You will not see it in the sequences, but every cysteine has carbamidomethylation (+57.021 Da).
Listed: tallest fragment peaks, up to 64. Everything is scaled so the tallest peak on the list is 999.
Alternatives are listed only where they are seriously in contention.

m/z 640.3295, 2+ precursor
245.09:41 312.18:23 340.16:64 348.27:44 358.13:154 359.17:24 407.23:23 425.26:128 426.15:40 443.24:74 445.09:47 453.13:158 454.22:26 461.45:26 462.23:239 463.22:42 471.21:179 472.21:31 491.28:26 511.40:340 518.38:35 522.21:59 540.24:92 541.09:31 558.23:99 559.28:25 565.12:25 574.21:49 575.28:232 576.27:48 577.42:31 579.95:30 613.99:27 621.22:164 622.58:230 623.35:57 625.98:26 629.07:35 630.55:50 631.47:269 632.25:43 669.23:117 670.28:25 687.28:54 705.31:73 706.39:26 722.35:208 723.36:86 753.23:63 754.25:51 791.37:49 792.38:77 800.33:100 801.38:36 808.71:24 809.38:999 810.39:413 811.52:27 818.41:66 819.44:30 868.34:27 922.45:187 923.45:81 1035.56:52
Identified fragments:
348.27 y3 +SNK
462.23 y4 +N
575.28 y5 +I
722.35 y6 +F
809.38 y7 +S
922.45 y8 +I
1035.56 y9 +L
245.09 b2 +ED
358.13 b3 +L
471.21 b4 +I
558.23 b5 +S
818.41 b7 +FI
791.37 y7-H2O
792.38 y7-NH3
340.16 b3-H2O
453.13 b4-H2O
540.24 b5-H2O
687.28 b6-H2O
800.33 b7-H2O
443.24 a4
631.47 precursor-H2O^2
359.17 b3 M+1
463.22 y4 M+1
472.21 b4 M+1
541.09 b5-H2O M+1
559.28 b5 M+1
576.27 y5 M+1
723.36 y6 M+1
801.38 b7-H2O M+1
810.39 y7 M+1
819.44 b7 M+1
923.45 y8 M+1
Candidate sequences:
1) EDLISFINSNK (0.99)
Molecular formula: C56H90N14O20
Monoisotopic mass: 1278.6456 Da
Precursor error: -0.9 ppm
Matched intensity: 68%
Bond coverage: 7 of 10
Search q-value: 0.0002
Measured neutral mass: 1278.644 Da

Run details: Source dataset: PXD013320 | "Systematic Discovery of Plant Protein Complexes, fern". The sample was sourced from Ceratopteris richardii. The protease used was trypsin. Mass spectrometer used: Orbitrap Fusion. Fragment m/z values are accurate only to about 0.5.